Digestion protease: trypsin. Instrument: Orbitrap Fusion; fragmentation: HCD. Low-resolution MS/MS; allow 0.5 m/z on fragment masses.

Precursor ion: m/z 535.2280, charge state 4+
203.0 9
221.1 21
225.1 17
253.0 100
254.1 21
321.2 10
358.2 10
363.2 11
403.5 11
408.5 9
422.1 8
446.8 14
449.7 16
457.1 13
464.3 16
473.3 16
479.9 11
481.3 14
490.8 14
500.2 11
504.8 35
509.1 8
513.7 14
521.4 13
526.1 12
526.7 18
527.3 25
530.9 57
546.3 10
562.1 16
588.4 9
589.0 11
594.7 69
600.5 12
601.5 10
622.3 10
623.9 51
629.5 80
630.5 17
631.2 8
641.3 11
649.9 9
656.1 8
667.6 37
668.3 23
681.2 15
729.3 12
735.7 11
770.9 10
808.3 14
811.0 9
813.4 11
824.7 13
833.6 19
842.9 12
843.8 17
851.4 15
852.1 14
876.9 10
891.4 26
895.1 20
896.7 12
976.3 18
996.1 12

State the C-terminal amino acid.
Serine, symbol S.

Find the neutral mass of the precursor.
Neutral mass: 2136.883 Da; formula: (m/z − 1.00728) × 4.

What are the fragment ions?
221.1 [y2], 225.1 [a2], 253.0 [b2], 358.2 [y3], 403.5 [b8^2], 526.1 [y5], 530.9 [parent-18^4], 594.7 [b17^3], 623.9 [y11^2], 629.5 [y18^3], 667.6 [y12^2], 668.3 [b7], 851.4 [y16^2], 895.1 [y17^2]

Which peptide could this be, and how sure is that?
1. HDPSSGSHSFSDNTRPAHDS: very high